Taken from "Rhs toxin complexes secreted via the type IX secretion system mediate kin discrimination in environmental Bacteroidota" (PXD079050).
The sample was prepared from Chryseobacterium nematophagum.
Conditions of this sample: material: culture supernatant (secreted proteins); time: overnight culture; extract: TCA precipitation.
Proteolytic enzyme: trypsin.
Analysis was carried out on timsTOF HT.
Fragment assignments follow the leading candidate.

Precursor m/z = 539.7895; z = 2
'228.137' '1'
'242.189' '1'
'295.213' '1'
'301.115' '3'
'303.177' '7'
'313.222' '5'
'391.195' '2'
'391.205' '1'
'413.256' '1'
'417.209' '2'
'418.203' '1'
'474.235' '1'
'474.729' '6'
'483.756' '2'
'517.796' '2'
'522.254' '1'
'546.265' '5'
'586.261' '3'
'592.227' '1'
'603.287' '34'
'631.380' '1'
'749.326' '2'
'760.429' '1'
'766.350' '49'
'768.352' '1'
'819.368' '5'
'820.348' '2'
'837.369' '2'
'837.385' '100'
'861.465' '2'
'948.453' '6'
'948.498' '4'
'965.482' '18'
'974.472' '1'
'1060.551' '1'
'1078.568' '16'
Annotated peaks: 303.177 [y3 +AGR], 418.203 [y4 +D], 546.265 [y5 +Q], 603.287 [y6 +G], 766.350 [y7 +Y], 837.385 [y8 +A], 965.482 [y9 +K], 242.189 [b2 +LK], 313.222 [b3 +A], 586.261 [y6-NH3], 749.326 [y7-NH3], 819.368 [y8-H2O], 948.453 [y9-NH3], 474.235 [y9-H2O 2+], 474.729 [y9-NH3 2+], 295.213 [b3-H2O], 1078.568 [p], 301.115 [int GQD]
Possible peptides:
  LKAYGQDAGR 0.99
Modifications: none
Monoisotopic mass: 1077.5567 Da
Precursor error: +7.2 ppm
Protein's organism: Chryseobacterium nematophagum
Order taken from the database: A8-R10